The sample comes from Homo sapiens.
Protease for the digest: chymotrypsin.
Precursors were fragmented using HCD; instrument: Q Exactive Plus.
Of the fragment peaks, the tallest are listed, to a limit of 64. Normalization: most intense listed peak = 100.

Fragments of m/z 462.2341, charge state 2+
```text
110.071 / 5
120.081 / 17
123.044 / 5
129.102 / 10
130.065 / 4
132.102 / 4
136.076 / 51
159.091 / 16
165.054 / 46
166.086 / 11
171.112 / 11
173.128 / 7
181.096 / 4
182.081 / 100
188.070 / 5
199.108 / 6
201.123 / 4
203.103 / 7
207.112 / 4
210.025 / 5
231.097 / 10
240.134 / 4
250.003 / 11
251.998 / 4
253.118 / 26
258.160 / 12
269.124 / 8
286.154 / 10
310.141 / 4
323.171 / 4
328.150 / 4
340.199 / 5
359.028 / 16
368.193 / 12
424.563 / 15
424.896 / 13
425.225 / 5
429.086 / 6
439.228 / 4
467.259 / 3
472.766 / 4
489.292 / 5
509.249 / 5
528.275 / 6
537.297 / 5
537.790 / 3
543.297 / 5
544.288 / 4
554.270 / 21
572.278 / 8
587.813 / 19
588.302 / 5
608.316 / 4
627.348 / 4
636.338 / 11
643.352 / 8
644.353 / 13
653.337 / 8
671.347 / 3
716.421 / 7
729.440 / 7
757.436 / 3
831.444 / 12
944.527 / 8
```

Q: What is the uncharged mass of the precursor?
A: That works out to 922.454 Da: (m/z − 1.00728) × 2.

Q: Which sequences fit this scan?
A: WVGAGTVAY
Confidence in the match: very strong, 99%
Lower-ranked matches: n/a

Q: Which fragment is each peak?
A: y_1 (182.081), y_2 (253.118), b_2 (286.154), b_6 (572.278), b_7 (671.347), b_6-H2O (554.270), b_7-H2O (653.337), a_2 (258.160), a_6 (544.288), a_7 (643.352), immonium Y (136.076), immonium W (159.091)
Probably mixed in: IPTELDQVRKW, charge 3, m/z 462.26; its peaks: y_3 (489.292), y_5 (716.421), y_6 (831.444), y_7 (944.527)